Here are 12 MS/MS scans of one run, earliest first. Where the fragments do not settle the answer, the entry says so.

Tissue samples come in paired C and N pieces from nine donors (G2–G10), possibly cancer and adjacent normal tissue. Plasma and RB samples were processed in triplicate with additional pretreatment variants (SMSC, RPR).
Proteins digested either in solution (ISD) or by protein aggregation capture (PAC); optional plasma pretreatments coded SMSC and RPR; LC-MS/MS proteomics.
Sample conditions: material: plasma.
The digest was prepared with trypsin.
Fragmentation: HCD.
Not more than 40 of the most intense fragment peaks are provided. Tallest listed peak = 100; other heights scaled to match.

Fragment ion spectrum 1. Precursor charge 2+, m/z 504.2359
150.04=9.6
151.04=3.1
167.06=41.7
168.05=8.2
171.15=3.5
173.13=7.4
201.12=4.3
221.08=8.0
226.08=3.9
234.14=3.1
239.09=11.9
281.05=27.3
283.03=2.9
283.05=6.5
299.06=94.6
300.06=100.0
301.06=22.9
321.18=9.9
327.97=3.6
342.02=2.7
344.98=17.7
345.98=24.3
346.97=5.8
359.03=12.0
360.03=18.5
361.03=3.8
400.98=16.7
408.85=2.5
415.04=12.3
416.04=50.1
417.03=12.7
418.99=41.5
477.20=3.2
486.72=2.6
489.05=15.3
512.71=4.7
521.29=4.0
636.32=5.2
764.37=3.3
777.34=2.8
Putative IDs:
- ENQDSISSK	fairly confident
Mods: none
Explained intensity: 5%
Identified fragments: b2-H2O (226.08) | y2 (234.14) | y3 (321.18) | y5 (521.29) | y6 (636.32) | y7 (764.37)

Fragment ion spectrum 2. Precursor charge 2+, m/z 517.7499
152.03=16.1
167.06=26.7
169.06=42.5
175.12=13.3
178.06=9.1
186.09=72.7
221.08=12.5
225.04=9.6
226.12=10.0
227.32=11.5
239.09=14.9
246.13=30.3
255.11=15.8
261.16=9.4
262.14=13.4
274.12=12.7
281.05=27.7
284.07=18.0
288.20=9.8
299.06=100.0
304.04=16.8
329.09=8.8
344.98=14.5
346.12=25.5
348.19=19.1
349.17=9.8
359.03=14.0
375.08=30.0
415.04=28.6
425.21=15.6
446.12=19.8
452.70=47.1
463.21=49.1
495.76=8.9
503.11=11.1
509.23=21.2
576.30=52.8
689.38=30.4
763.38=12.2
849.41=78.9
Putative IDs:
- GQC[Carbamidomethyl]IIN[Deamidated]SNK	leaning
- GQC[Carbamidomethyl]IINSN[Deamidated]K	doubtful
Identified fragments, taking the likeliest candidate: b2-NH3 (169.06) | b2 (186.09) | int C[Carbamidomethyl]I-CO (246.13) | y2 (261.16) | int C[Carbamidomethyl]I (274.12) | b3-NH3 (329.09) | b3 (346.12) | y3 (348.19) | y7²⁺ (425.21) | y4 (463.21) | p-NH3²⁺ (509.23) | y5 (576.30) | y6 (689.38) | y7 (849.41)

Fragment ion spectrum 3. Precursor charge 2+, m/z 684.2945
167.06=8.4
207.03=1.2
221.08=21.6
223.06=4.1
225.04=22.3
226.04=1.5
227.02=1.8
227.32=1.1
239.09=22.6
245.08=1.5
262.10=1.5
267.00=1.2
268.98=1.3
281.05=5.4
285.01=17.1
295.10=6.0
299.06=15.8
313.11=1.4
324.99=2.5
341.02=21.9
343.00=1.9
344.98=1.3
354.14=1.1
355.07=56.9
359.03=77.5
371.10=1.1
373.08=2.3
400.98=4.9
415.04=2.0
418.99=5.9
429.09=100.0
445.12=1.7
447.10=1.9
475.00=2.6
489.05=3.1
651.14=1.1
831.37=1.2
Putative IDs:
- QQNAQGGFSSTQD	tentative
Identified fragments: y2-NH3 (245.08) | y2 (262.10) | b3-NH3 (354.14) | b8 (831.37)

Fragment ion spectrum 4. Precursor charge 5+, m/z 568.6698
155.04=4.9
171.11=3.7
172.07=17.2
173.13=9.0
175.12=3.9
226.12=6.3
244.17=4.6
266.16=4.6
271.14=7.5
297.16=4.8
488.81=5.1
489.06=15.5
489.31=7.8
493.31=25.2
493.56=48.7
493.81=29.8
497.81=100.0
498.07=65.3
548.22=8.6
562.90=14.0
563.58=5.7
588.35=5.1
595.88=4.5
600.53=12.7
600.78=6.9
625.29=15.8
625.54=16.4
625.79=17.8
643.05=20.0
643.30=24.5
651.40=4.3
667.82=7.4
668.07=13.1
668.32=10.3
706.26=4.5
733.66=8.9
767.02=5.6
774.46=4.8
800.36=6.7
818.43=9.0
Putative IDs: unidentified

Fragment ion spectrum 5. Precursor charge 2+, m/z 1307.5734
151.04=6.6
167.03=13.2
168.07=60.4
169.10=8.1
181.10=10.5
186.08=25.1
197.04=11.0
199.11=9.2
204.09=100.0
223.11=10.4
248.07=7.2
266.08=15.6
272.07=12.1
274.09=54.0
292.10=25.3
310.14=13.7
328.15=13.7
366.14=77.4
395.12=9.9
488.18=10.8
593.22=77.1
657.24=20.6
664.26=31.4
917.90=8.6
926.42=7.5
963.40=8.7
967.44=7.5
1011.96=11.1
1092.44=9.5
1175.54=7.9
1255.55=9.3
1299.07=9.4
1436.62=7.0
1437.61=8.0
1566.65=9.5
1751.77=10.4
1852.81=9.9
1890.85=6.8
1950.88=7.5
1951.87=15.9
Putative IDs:
- SYSC[Carbamidomethyl]QVTHEGSTVEK[Carbamidomethyl]TVAPTEC[Carbamidomethyl]S	doubtful
- SYSC[Carbamidomethyl]QVTHEGSTVE[Carbamidomethyl]KTVAPTEC[Carbamidomethyl]S	doubtful
Identified fragments, taking the likeliest candidate: a2 (223.11) | y2-H2O (248.07) | y2 (266.08) | a3 (310.14) | int PTE (328.15) | y3 (395.12) | int PTEC[Carbamidomethyl] (488.18) | y5 (593.22) | y6 (664.26) | b16-NH3²⁺ (917.90) | b16²⁺ (926.42) | b8 (963.40) | b17-NH3²⁺ (967.44) | b9 (1092.44) | y22-NH3²⁺ (1255.55) | p-NH3²⁺ (1299.07) | b13 (1436.62) | b13 M+1 (1437.61) | b17 (1950.88) | b17 M+1 (1951.87)

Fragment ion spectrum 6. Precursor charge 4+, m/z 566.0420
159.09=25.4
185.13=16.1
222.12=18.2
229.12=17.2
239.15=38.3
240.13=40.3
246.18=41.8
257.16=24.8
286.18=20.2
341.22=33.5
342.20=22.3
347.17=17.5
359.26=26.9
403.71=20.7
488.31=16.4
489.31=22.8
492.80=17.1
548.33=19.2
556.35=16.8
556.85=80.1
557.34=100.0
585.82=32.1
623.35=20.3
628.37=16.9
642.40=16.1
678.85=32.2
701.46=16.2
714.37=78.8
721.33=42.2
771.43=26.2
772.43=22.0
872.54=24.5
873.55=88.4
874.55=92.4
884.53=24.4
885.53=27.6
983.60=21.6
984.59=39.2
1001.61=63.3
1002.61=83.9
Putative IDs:
- SNNKNYLAWYQQKPGQPPK	fairly confident
Mods: none
Explained intensity: 19%
Identified fragments: imm W (159.09) | y3 (341.22) | y10²⁺ (585.82) | y6 (623.35) | y11²⁺ (678.85) | y12²⁺ (714.37) | b6 (721.33)

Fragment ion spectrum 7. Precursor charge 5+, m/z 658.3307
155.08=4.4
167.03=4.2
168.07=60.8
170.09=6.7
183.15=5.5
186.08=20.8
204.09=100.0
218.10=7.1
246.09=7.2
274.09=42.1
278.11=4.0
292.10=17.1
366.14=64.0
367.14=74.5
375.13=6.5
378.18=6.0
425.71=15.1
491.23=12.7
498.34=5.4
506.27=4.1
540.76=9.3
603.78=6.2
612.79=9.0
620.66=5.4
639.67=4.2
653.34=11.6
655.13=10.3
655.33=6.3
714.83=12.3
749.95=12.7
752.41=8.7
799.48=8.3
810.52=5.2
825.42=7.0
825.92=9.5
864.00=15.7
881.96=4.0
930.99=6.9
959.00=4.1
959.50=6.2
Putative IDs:
- KPDVSHGEMVSGFGPIYNYKDTIVFKCQK	fairly confident
Mods: none
Explained intensity: 21%
Identified fragments: y3 (378.18) | b8²⁺ (425.71) | b9²⁺ (491.23) | y4 (506.27) | b10²⁺ (540.76) | b12-H2O²⁺ (603.78) | b12²⁺ (612.79) | y15³⁺ (620.66) | y16³⁺ (639.67) | y5 (653.34) | b14²⁺ (714.83) | y6 (752.41) | y13²⁺ (825.42) | y13²⁺ M+1 (825.92) | y14²⁺ (881.96) | y16²⁺ (959.00) | y16²⁺ M+1 (959.50)

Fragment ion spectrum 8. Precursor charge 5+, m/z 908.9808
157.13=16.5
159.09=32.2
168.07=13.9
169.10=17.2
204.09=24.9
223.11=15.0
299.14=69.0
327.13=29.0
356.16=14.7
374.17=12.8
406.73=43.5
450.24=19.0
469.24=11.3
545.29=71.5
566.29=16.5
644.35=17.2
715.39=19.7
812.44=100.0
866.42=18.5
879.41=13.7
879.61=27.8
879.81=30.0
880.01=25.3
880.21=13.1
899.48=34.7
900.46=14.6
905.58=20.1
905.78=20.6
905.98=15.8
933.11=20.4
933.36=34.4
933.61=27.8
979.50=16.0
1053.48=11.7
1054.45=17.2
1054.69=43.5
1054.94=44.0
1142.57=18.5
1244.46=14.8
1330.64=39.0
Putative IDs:
- YYSYYC[Carbamidomethyl]DEHFETPSGSYWDHIH[Carbamidomethyl]C[Carbamidomethyl]TQDGWSPAVPC[Carbamidomethyl]LR	doubtful
- YYSYYC[Carbamidomethyl]DEH[Carbamidomethyl]FETPSGSYWDHIHC[Carbamidomethyl]TQDGWSPAVPC[Carbamidomethyl]LR	doubtful
- YYSYYC[Carbamidomethyl]DEHFETPSGSYWDH[Carbamidomethyl]IHC[Carbamidomethyl]TQDGWSPAVPC[Carbamidomethyl]LR	doubtful
Identified fragments, taking the likeliest candidate: imm W (159.09) | int PA (169.10) | a2 (299.14) | b2 (327.13) | y7²⁺ (406.73) | y8²⁺ (450.24) | y4 (545.29) | y5 (644.35) | y6 (715.39) | y7 (812.44) | y8 (899.48) | p-NH3⁵⁺ (905.58) | p-NH3⁵⁺ M+1 (905.78) | p-NH3⁵⁺ M+2 (905.98) | y10 (1142.57)

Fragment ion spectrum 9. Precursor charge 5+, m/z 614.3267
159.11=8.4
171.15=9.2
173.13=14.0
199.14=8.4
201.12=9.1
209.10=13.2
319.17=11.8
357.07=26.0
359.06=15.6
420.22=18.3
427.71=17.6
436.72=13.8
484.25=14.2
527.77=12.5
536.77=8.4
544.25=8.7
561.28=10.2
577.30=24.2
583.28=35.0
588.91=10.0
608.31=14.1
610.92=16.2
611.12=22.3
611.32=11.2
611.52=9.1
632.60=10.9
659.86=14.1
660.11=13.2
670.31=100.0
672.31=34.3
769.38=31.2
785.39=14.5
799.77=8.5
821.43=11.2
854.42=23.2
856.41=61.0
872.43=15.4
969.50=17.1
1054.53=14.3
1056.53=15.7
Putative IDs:
- AHTSFQISLTISYTGNRPASNM[Oxidation]VIVDVK at M+2	tentative
- AHTSFQISLTISYTGNRP[Oxidation]ASNMVIVDVK at M+2	doubtful
Identified fragments, taking the likeliest candidate: b2 (209.10) | b8-H2O²⁺ (427.71) | b8²⁺ (436.72) | b9-H2O²⁺ (484.25) | b5 (544.25) | b6 (672.31) | b7 (785.39) | b8-H2O (854.42) | b8 (872.43)

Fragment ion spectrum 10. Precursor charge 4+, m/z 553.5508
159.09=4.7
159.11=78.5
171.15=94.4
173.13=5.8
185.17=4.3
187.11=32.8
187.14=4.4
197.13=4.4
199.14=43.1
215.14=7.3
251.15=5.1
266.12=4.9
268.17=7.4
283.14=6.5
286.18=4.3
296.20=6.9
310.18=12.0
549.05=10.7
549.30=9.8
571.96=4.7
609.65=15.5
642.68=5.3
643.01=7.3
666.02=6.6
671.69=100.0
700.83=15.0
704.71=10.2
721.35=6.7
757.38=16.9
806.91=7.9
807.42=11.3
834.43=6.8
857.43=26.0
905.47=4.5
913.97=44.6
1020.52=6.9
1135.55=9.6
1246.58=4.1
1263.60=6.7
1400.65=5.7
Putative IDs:
- VVSVLTVLHQDWLN[Ammonia-loss]GKEYK	leaning
Identified fragments: imm W (159.09) | int VS-CO (159.11) | a2 (171.15) | int VS (187.11) | int LT-CO (187.14) | int LT-H2O (197.13) | b2 (199.14) | int LT (215.14) | int LH (251.15) | int HQ (266.12) | b3-H2O (268.17) | int N[Ammonia-loss]GK (283.14) | b3 (286.18) | y2 (310.18) | p-H2O⁴⁺ (549.05) | p-NH3⁴⁺ (549.30) | y14³⁺ (571.96) | y15³⁺ (609.65) | y16³⁺ (642.68) | y16³⁺ M+1 (643.01) | y17³⁺ (671.69) | y11²⁺ (700.83) | y18³⁺ (704.71) | y6 (721.35) | y12²⁺ (757.38) | y13²⁺ (806.91) | y13²⁺ M+1 (807.42) | y7 (834.43) | y14²⁺ (857.43) | y15-NH3²⁺ (905.47) | y15²⁺ (913.97) | y8 (1020.52) | y9 (1135.55) | y10-NH3 (1246.58) | y10 (1263.60) | y11 (1400.65)

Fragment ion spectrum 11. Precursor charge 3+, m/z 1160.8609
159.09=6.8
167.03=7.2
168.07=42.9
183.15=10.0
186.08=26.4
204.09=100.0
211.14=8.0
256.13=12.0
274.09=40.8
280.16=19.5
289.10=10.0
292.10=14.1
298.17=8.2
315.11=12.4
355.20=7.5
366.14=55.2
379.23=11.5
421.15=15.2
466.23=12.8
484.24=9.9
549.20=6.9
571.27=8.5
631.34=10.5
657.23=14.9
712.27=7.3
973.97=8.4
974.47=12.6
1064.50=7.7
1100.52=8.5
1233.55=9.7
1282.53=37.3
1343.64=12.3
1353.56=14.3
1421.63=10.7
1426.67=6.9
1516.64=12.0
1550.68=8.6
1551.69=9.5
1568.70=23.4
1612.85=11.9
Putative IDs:
- C[Carbamidomethyl]GPPPPIDNGDITSFPLSVYAPASSVEYQC[Carbamidomethyl]QN	fairly confident
Mods: carbamidomethylation on C1 and carbamidomethylation on C30
Explained intensity: 34%
Identified fragments: int PAS (256.13) | int PLS-H2O (280.16) | int PLS (298.17) | b3 (315.11) | y3 (421.15) | y4 (549.20) | int PASSVE (571.27) | int PLSVYA (631.34) | y5 (712.27) | b12 (1233.55) | y11 (1282.53) | y12 (1353.56) | b14 (1421.63) | y13 (1516.64) | b15-H2O (1550.68) | b15-NH3 (1551.69) | b15 (1568.70)

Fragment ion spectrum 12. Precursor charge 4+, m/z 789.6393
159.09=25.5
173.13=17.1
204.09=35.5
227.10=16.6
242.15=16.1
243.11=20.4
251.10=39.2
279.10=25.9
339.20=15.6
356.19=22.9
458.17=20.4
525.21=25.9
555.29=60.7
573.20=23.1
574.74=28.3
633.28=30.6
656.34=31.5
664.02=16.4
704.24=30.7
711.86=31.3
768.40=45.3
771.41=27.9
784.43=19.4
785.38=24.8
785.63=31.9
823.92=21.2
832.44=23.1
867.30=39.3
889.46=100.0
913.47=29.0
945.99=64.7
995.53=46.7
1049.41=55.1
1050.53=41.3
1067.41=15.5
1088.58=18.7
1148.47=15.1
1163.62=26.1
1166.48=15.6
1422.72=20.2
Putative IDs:
- MPC[Carbamidomethyl]AEDYLSVVLNQLC[Carbamidomethyl]VLHEKTPVSD[Dehydrated]R	tentative
- MPC[Carbamidomethyl]AEDYLSVVLNQLC[Carbamidomethyl]VLHEKTPVS[Dehydrated]DR	doubtful
Identified fragments, taking the likeliest candidate: int QL (242.15) | int NQ (243.11) | int DY-CO (251.10) | int DY (279.10) | int LNQ (356.19) | int PC[Carbamidomethyl]AE (458.17) | y5 (555.29) | int PC[Carbamidomethyl]AED (573.20) | y6 (656.34) | y17³⁺ (664.02) | b6 (704.24) | y12²⁺ (711.86) | y13²⁺ (768.40) | y7 (784.43) | p-NH3⁴⁺ (785.38) | p-NH3⁴⁺ M+1 (785.63) | y14-NH3²⁺ (823.92) | y14²⁺ (832.44) | b7 (867.30) | y15²⁺ (889.46) | y8 (913.47) | y16²⁺ (945.99) | y17²⁺ (995.53) | b9-H2O (1049.41) | y9 (1050.53) | b9 (1067.41) | y19²⁺ (1088.58) | b10-H2O (1148.47) | y10 (1163.62) | b10 (1166.48) | y12 (1422.72)